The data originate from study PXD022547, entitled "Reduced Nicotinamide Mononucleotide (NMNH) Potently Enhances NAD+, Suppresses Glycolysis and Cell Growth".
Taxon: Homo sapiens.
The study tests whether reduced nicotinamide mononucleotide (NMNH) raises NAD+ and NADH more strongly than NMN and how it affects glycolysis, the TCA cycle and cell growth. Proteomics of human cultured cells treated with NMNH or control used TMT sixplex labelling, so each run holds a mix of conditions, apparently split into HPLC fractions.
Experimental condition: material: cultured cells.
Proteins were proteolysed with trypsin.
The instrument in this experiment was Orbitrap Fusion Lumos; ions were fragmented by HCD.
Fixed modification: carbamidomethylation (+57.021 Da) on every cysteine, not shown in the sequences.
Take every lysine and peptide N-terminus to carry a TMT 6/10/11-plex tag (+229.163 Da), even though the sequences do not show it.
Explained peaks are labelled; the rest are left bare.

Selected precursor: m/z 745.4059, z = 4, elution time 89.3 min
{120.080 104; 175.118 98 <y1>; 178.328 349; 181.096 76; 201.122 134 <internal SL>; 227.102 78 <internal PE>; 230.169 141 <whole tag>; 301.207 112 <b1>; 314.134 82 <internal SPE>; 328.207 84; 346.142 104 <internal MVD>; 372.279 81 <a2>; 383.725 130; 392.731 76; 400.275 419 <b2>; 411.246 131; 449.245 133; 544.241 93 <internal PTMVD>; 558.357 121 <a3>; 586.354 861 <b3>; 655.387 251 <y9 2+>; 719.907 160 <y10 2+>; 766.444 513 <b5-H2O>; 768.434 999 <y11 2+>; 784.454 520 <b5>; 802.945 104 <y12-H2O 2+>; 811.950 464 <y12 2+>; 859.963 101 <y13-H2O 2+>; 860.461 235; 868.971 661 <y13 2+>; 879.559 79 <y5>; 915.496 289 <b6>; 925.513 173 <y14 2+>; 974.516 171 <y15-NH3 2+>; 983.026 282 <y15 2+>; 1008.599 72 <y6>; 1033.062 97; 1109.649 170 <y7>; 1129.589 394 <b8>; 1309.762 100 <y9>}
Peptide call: AVWPTMVDINSPESLTEAYKLR (0.99)
PTMs: only the fixed ones | Molecular formula: C129[13C]8H218N30[15N]2O39S | Monoisotopic mass: 2977.5989 Da | Explained intensity: 85% | Bonds covered: 16 of 21 | Protein: Peroxisomal acyl-coenzyme A oxidase 1 (ACOX1, Q15067) | Species: Homo sapiens | Termini: one end was not made by the enzyme